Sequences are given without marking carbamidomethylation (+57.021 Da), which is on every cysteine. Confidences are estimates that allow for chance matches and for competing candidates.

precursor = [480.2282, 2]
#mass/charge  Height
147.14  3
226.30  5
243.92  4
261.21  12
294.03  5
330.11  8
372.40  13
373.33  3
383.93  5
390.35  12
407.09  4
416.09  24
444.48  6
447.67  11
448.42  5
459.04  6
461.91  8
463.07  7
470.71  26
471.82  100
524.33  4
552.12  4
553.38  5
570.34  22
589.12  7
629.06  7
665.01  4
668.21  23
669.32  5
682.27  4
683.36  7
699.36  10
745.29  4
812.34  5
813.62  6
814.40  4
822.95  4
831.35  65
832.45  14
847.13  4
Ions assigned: 147.14: y1 +K, 261.21: y2 +N, 390.35: y3 +E, 668.21: y5 +YD, 831.35: y6 +Y, 416.09: y6++, 570.34: b4, 699.36: b5 +E, 553.38: b4-NH3, 682.27: b5-NH3, 669.32: y5 M+1, 832.45: y6 M+1
Putative peptide: KYYDENK
Probability correct: 0.99
Modified residues: none | Elemental formula: C43H62N10O15 | Explained intensity: 42% | Bond coverage: 5 of 6 | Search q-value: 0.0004

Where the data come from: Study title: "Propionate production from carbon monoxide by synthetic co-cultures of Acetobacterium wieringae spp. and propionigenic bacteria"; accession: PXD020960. Species in the dataset: Acetobacterium wieringae and Anaerotignum neopropionicum DSM 3847. Sample conditions: strain: Acetobacterium wieringae strain JM + Anaerotignum neopropionicum DSM 3847; material: cell pellet; treatment: carbon monoxide with 20 mM acetate; medium: basal medium with 1 mM formate, 0.1 g/L yeast extract, 20 mM acetate, CO/N2/CO2 (50:30:20) headspace; time: day 4; extract: SDS lysate, in-gel trypsin digest; fraction: gel slice 2. Proteins were digested with trypsin. Data were collected with CID fragmentation on LTQ Orbitrap. Low-resolution MS/MS; allow 0.5 m/z on fragment masses.